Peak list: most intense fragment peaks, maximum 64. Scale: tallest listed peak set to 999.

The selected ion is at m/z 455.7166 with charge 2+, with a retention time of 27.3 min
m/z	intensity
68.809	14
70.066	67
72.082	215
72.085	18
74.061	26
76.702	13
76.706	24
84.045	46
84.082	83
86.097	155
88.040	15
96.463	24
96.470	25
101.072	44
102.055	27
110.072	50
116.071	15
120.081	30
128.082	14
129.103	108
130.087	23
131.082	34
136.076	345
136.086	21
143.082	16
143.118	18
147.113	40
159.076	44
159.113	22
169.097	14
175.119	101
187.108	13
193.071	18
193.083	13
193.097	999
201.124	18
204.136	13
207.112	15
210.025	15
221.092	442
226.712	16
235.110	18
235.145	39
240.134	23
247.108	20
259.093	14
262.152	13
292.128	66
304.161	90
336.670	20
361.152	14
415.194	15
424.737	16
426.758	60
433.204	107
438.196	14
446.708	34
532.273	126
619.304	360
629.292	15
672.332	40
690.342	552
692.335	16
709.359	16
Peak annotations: imm(V) (72.082), imm(E-H2O) (84.045), imm(E) (102.055), internal AS-CO (131.082), imm(Y) (136.076), internal AS (159.076), internal SV-CO (159.113), internal SV-H2O (169.097), y1 (175.119), internal SV (187.108), a2 (193.097), b2 (221.092), internal EE (259.093), b3 (292.128), y2 (304.161), y6-H2O^2 (336.670), b4-H2O (361.152), y3-H2O (415.194), y3 (433.204), precursor-H2O^2 (446.708), y4 (532.273), y5 (619.304), y6-H2O (672.332), y6 (690.342)
Proposed peptide: GYASVEER
Match confidence: 99%
Modified residues: none
Formula: C38H59N11O15
Calculated monoisotopic mass: 909.4192 Da
Mass error: -0.6 ppm
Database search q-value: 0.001
Organism: Pristionchus pacificus

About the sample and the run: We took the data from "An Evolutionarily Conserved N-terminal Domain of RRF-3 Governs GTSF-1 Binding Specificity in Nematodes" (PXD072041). The study's record names Caenorhabditis briggsae and Pristionchus pacificus. Sample conditions: material: whole animals (gravid adults); genotype: wild type; treatment: IgG control (rabbit IgG); time: adult; extract: immunoprecipitation. The protease here was trypsin. Run on Q Exactive Plus, fragmented with HCD.